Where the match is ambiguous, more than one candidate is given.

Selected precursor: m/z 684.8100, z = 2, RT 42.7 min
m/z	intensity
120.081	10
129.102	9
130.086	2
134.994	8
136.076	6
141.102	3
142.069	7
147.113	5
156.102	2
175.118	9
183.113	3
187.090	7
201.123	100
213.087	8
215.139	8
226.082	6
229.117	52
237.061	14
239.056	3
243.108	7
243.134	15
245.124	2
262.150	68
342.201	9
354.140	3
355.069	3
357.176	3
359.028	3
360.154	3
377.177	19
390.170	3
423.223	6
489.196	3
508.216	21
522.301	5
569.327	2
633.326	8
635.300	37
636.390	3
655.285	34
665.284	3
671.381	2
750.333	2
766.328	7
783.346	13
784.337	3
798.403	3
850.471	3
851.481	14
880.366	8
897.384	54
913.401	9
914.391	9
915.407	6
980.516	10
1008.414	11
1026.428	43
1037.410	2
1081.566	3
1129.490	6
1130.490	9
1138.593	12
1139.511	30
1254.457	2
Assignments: 175.118 [y(1) +R], 262.150 [y(2) +S], 377.177 [y(3) +D], 508.216 [y(4) +M], 655.285 [y(5) +F], 783.346 [y(6) +Q], 897.384 [y(7) +N], 1026.428 [y(8) +E], 1139.511 [y(9) +L], 229.117 [b(2) +DI], 342.201 [b(3) +L], 245.124 [y(2)-NH3], 360.154 [y(3)-NH3], 880.366 [y(7)-NH3], 1008.414 [y(8)-H2O], 201.123 [a(2)], 215.139 [int(LE-CO)], 243.108 [int(NQ)], 243.134 [int(LE)], 357.176 [int(LEN)], 120.081 [immonium F]
Candidate: DILENQFMDSR isolated at M+1 (prob. 0.90)
From protein: Glutathione S-transferase Mu 2 (GSTM2, P28161) | Protein's organism: Homo sapiens | Measured neutral mass: 1367.605 Da (M+1 peak) | Order taken from the database: D1-I2

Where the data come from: In terms of species, the sample is from Homo sapiens. Ion dissociation was performed by HCD.